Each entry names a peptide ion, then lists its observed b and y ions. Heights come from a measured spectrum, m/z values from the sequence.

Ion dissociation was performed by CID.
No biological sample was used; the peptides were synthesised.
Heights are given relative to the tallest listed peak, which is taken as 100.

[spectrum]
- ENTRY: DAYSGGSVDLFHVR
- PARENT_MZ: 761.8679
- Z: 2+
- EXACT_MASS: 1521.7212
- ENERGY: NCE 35
	274.187 [11] [y(2)]
	350.135 [14] [b(3)]
	411.246 [42] [y(3)]
	437.167 [9] [b(4)]
	443.251 [2] [y(7) 2+]
	486.767 [3] [y(8) 2+]
	494.188 [5] [b(5)]
	515.277 [12] [y(9) 2+]
	543.788 [21] [y(10) 2+]
	551.210 [9] [b(6)]
	558.315 [56] [y(4)]
	587.304 [100] [y(11) 2+]
	625.278 [2] [b(12) 2+]
	638.242 [12] [b(7)]
	668.836 [91] [y(12) 2+]
	671.399 [57] [y(5)]
	704.354 [49] [y(13) 2+]
	737.310 [15] [b(8)]
	786.426 [97] [y(6)]
	852.337 [14] [b(9)]
	885.494 [50] [y(7)]
	965.421 [10] [b(10)]
	972.526 [39] [y(8)]
	1029.548 [49] [y(9)]
	1086.569 [79] [y(10)]
	1112.490 [9] [b(11)]
	1173.601 [68] [y(11)]
	1249.548 [20] [b(12)]
	1336.664 [4] [y(12)]
	1348.617 [20] [b(13)]

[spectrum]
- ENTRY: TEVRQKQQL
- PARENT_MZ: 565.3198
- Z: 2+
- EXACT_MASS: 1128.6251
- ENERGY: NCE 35
	231.098 [14] [b(2)]
	260.160 [10] [y(2)]
	330.166 [4] [b(3)]
	371.714 [4] [b(6) 2+]
	388.219 [9] [y(3)]
	435.743 [12] [b(7) 2+]
	450.275 [100] [y(7) 2+]
	486.267 [17] [b(4)]
	499.773 [21] [b(8) 2+]
	514.796 [3] [y(8) 2+]
	516.314 [6] [y(4)]
	614.326 [8] [b(5)]
	644.373 [4] [y(5)]
	742.421 [48] [b(6)]
	800.474 [9] [y(6)]
	870.479 [29] [b(7)]
	899.542 [7] [y(7)]
	1028.585 [1] [y(8)]

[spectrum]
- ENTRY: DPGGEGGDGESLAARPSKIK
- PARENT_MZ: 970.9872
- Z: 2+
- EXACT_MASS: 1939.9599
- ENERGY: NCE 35
	388.292 [1] [y(3)]
	456.173 [1] [b(5)]
	513.194 [1] [b(6)]
	570.215 [3] [b(7)]
	572.377 [1] [y(5)]
	600.359 [1] [y(11) 2+]
	685.242 [3] [b(8)]
	685.303 [3] [b(15) 2+]
	686.383 [1] [y(13) 2+]
	728.478 [1] [y(6)]
	742.264 [1] [b(9)]
	743.405 [2] [y(15) 2+]
	799.515 [1] [y(7)]
	841.392 [1] [b(18) 2+]
	864.947 [10] [y(18) 2+]
	870.552 [1] [y(8)]
	871.306 [2] [b(10)]
	897.935 [2] [b(19) 2+]
	913.474 [100] [y(19) 2+]
	958.338 [1] [b(11)]
	983.636 [1] [y(9)]
	1070.668 [3] [y(10)]
	1142.460 [1] [b(13)]
	1199.711 [1] [y(11)]
	1213.497 [1] [b(14)]
	1256.732 [6] [y(12)]
	1369.598 [1] [b(15)]
	1371.759 [1] [y(13)]
	1428.781 [1] [y(14)]
	1466.651 [1] [b(16)]
	1485.802 [1] [y(15)]
	1671.866 [1] [y(17)]
	1681.778 [1] [b(18)]
	1728.887 [1] [y(18)]
	1794.862 [1] [b(19)]

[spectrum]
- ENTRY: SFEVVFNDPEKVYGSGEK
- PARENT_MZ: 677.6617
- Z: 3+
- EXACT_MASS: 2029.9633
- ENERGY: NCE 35
	235.108 [11] [b(2)]
	239.119 [1] [y(5) 2+]
	276.155 [1] [y(2)]
	320.650 [1] [y(6) 2+]
	333.177 [1] [y(3)]
	364.150 [17] [b(3)]
	370.185 [1] [y(7) 2+]
	420.209 [1] [y(4)]
	434.232 [1] [y(8) 2+]
	463.219 [20] [b(4)]
	477.230 [6] [y(5)]
	547.280 [9] [y(10) 2+]
	562.287 [16] [b(5)]
	604.793 [4] [y(11) 2+]
	640.294 [12] [y(6)]
	646.812 [5] [b(11) 2+]
	661.815 [13] [y(12) 2+]
	696.346 [3] [b(12) 2+]
	709.356 [4] [b(6)]
	735.349 [74] [y(13) 2+]
	739.362 [1] [y(7)]
	777.877 [2] [b(13) 2+]
	784.883 [92] [y(14) 2+]
	806.388 [1] [b(14) 2+]
	823.398 [2] [b(7)]
	834.417 [56] [y(15) 2+]
	849.904 [1] [b(15) 2+]
	867.457 [1] [y(8)]
	878.415 [1] [b(16) 2+]
	898.939 [100] [y(16) 2+]
	938.425 [2] [b(8)]
	996.500 [1] [y(9)]
	1035.478 [1] [b(9)]
	1093.552 [1] [y(10)]
	1164.521 [1] [b(10)]
	1208.579 [1] [y(11)]
	1292.616 [1] [b(11)]
	1391.684 [1] [b(12)]

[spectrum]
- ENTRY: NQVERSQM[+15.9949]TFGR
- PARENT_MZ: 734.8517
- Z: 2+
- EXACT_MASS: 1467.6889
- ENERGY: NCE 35
	232.140 [8] [y(2)]
	243.109 [14] [b(2)]
	342.177 [23] [b(3)]
	378.179 [6] [y(6) 2+]
	379.209 [23] [y(3)]
	471.220 [11] [b(4)]
	480.257 [18] [y(4)]
	495.227 [2] [b(8) 2+]
	499.745 [100] [y(8) 2+]
	564.267 [11] [y(9) 2+]
	613.801 [21] [y(10) 2+]
	619.285 [15] [b(10) 2+]
	627.292 [65] [y(5)]
	627.321 [65] [b(5)]
	647.796 [7] [b(11) 2+]
	677.830 [14] [y(11) 2+]
	714.353 [37] [b(6)]
	755.350 [18] [y(6)]
	842.383 [91] [y(7)]
	842.411 [91] [b(7)]
	989.447 [24] [b(8)]
	998.484 [4] [y(8)]
	1090.495 [14] [b(9)]
	1127.526 [2] [y(9)]
	1237.563 [14] [b(10)]
	1294.584 [24] [b(11)]

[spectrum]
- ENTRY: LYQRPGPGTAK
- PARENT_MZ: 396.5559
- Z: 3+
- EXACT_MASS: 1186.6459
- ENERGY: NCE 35
	147.113 [1] [y(1)]
	160.102 [1] [y(3) 2+]
	218.150 [1] [y(2)]
	237.140 [1] [y(5) 2+]
	277.155 [10] [b(2)]
	281.161 [3] [b(4) 2+]
	314.177 [1] [y(7) 2+]
	319.198 [1] [y(3)]
	329.687 [1] [b(5) 2+]
	358.198 [1] [b(6) 2+]
	376.219 [1] [y(4)]
	392.227 [1] [y(8) 2+]
	405.213 [1] [b(3)]
	406.724 [1] [b(7) 2+]
	435.235 [1] [b(8) 2+]
	456.257 [100] [y(9) 2+]
	473.272 [1] [y(5)]
	485.759 [1] [b(9) 2+]
	521.277 [1] [b(10) 2+]
	530.293 [1] [y(6)]
	537.788 [20] [y(10) 2+]
	561.314 [1] [b(4)]
	627.346 [2] [y(7)]
	658.367 [1] [b(5)]
	715.389 [1] [b(6)]
	783.447 [1] [y(8)]

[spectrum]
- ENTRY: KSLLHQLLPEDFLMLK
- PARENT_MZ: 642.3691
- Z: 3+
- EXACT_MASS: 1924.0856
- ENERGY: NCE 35
	196.122 [1] [y(3) 2+]
	216.134 [1] [b(2)]
	260.197 [1] [y(2)]
	290.184 [1] [b(5) 2+]
	326.199 [1] [y(5) 2+]
	329.218 [1] [b(3)]
	354.214 [6] [b(6) 2+]
	391.237 [1] [y(3)]
	410.756 [21] [b(7) 2+]
	442.302 [1] [b(4)]
	448.233 [1] [y(7) 2+]
	467.298 [92] [b(8) 2+]
	496.760 [50] [y(8) 2+]
	504.321 [1] [y(4)]
	515.824 [3] [b(9) 2+]
	553.302 [6] [y(9) 2+]
	579.361 [7] [b(5)]
	580.345 [5] [b(10) 2+]
	609.844 [1] [y(10) 2+]
	651.390 [3] [y(5)]
	673.873 [2] [y(11) 2+]
	707.420 [4] [b(6)]
	711.393 [2] [b(12) 2+]
	742.403 [4] [y(12) 2+]
	766.417 [5] [y(6)]
	767.935 [4] [b(13) 2+]
	798.945 [1] [y(13) 2+]
	820.504 [10] [b(7)]
	833.455 [4] [b(14) 2+]
	855.487 [3] [y(14) 2+]
	889.997 [6] [b(15) 2+]
	895.459 [4] [y(7)]
	899.003 [29] [y(15) 2+]
	933.588 [28] [b(8)]
	992.512 [100] [y(8)]
	1030.641 [1] [b(9)]
	1105.596 [7] [y(9)]
	1218.680 [2] [y(10)]
	1346.739 [1] [y(11)]

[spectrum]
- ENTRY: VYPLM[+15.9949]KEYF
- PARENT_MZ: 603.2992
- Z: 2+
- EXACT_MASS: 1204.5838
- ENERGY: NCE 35
	263.139 [8] [b(2)]
	329.150 [7] [y(2)]
	360.192 [1] [b(3)]
	367.165 [1] [y(5) 2+]
	439.228 [3] [b(7) 2+]
	458.192 [1] [y(3)]
	472.233 [100] [y(7) 2+]
	473.276 [3] [b(4)]
	520.760 [66] [b(8) 2+]
	553.765 [7] [y(8) 2+]
	586.287 [11] [y(4)]
	620.311 [1] [b(5)]
	733.323 [2] [y(5)]
	748.406 [1] [b(6)]
	846.407 [1] [y(6)]
	877.449 [7] [b(7)]
	943.459 [33] [y(7)]
	1040.512 [16] [b(8)]

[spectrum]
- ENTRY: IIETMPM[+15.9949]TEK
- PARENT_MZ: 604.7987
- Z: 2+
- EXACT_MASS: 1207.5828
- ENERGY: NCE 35
	227.175 [21] [b(2)]
	276.155 [5] [y(2)]
	311.149 [1] [y(5) 2+]
	356.218 [15] [b(3)]
	376.669 [2] [y(6) 2+]
	377.203 [12] [y(3)]
	427.193 [9] [y(7) 2+]
	457.266 [17] [b(4)]
	491.715 [16] [y(8) 2+]
	524.238 [2] [y(4)]
	588.306 [19] [b(5)]
	621.291 [22] [y(5)]
	685.359 [1] [b(6)]
	752.332 [13] [y(6)]
	832.394 [5] [b(7)]
	853.379 [39] [y(7)]
	933.442 [6] [b(8)]
	982.422 [100] [y(8)]
	1062.485 [6] [b(9)]
	1095.506 [4] [y(9)]

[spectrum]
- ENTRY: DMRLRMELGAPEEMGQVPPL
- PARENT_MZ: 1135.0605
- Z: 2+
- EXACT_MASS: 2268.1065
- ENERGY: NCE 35
	326.207 [2] [y(3)]
	403.176 [1] [b(3)]
	425.276 [1] [y(4)]
	516.260 [1] [b(4)]
	553.334 [1] [y(5)]
	587.297 [1] [b(10) 2+]
	610.356 [1] [y(6)]
	635.823 [1] [b(11) 2+]
	672.361 [2] [b(5)]
	700.345 [2] [b(12) 2+]
	741.396 [1] [y(7)]
	764.866 [3] [b(13) 2+]
	803.401 [1] [b(6)]
	830.386 [1] [b(14) 2+]
	858.897 [2] [b(15) 2+]
	870.439 [1] [y(8)]
	922.926 [13] [b(16) 2+]
	932.444 [2] [b(7)]
	933.976 [1] [y(17) 2+]
	972.460 [12] [b(17) 2+]
	999.482 [1] [y(9)]
	1012.027 [2] [y(18) 2+]
	1020.987 [7] [b(18) 2+]
	1045.528 [1] [b(8)]
	1069.513 [5] [b(19) 2+]
	1077.547 [100] [y(19) 2+]
	1096.534 [1] [y(10)]
	1102.550 [3] [b(9)]
	1167.571 [1] [y(11)]
	1173.587 [2] [b(10)]
	1224.593 [1] [y(12)]
	1270.640 [1] [b(11)]
	1337.677 [1] [y(13)]
	1399.682 [3] [b(12)]
	1466.720 [1] [y(14)]
	1528.725 [2] [b(13)]
	1597.760 [1] [y(15)]
	1659.765 [1] [b(14)]
	1716.787 [1] [b(15)]
	1753.861 [1] [y(16)]
	1844.845 [1] [b(16)]
	1866.945 [1] [y(17)]
	1943.914 [1] [b(17)]